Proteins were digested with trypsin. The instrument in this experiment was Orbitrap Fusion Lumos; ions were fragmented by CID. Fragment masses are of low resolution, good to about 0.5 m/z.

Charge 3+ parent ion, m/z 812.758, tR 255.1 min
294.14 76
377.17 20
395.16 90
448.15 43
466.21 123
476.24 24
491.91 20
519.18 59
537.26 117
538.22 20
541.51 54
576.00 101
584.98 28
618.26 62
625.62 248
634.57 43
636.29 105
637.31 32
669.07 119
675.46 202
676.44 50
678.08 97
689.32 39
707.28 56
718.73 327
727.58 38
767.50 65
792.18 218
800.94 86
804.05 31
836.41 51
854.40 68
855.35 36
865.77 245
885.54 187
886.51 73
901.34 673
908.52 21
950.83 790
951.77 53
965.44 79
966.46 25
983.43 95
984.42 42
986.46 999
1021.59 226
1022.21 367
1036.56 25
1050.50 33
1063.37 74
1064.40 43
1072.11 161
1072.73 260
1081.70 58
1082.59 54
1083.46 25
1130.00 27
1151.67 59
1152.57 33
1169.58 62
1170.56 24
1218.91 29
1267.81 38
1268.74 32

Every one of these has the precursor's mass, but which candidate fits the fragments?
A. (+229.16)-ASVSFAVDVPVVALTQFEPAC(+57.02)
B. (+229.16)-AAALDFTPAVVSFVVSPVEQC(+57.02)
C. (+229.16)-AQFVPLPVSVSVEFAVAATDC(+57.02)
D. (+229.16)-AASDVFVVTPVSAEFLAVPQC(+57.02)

Best fit: C

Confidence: confident, 99%
Assigned peaks: 294.14 -> y2, 377.17 -> y3-H2O, 395.16 -> y3, 448.15 -> y4-H2O, 466.21 -> y4, 519.18 -> y5-H2O, 537.26 -> y5, 538.22 -> y5 13C, 618.26 -> y6-H2O, 625.62 -> b10-H2O++, 634.57 -> b10++, 636.29 -> y6, 637.31 -> y6 13C, 669.07 -> b11-H2O++, 675.46 -> b4, 676.44 -> b4 13C, 678.08 -> b11++, 689.32 -> y7-H2O, 707.28 -> y7, 718.73 -> b12-H2O++, 727.58 -> b12++, 792.18 -> b13++, 836.41 -> y8-H2O, 854.40 -> y8, 855.35 -> y8 13C, 865.77 -> b14++, 885.54 -> b6, 886.51 -> b6 13C, 901.34 -> b15++, 950.83 -> b16++, 965.44 -> y9-H2O, 966.46 -> y9-H2O 13C, 983.43 -> y9, 984.42 -> y9 13C, 986.46 -> b17++, 1021.59 -> b18++, 1072.11 -> b19++, 1081.70 -> b8, 1169.58 -> y11, 1170.56 -> y11 13C, 1267.81 -> b10